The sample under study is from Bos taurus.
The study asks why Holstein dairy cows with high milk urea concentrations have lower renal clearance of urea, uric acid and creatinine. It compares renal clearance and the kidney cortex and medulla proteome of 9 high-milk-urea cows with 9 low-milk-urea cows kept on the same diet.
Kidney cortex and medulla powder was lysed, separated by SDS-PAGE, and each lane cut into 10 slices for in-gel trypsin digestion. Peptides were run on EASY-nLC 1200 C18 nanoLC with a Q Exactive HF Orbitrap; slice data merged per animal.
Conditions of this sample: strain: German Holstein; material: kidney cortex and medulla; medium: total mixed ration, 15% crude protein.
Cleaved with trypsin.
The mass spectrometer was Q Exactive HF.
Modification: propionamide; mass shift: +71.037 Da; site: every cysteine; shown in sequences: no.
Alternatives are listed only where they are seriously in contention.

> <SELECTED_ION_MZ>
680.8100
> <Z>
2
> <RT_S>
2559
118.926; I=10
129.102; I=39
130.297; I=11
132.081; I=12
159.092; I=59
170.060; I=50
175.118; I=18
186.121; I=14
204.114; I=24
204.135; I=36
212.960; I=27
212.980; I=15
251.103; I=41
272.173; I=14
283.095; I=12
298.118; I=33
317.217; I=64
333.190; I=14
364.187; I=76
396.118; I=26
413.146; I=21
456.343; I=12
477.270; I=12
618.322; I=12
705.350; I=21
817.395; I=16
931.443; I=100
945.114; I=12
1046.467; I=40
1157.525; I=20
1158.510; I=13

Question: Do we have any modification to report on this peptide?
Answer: None.

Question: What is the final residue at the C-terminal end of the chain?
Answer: It is arginine (R).

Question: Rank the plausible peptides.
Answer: WQDPESGLDSAR (prob. 99%)

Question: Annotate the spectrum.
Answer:
y1 175.118
y3 333.190
y6 618.322
y7 705.350
y9 931.443
y10 1046.467
y11-NH3 1157.525
b2-NH3 298.118
b3-NH3 413.146
imm. W 159.092

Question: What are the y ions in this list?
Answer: y1, y3, y6, y7, y9 and y10.

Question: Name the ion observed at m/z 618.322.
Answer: m/z 618.322 represents y6, namely the last 6 residues (GLDSAR), charge 1+.

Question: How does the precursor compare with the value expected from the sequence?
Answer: The error is 0.0 ppm, given a calculated m/z of 680.8100.

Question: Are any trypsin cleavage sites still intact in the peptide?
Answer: None were missed.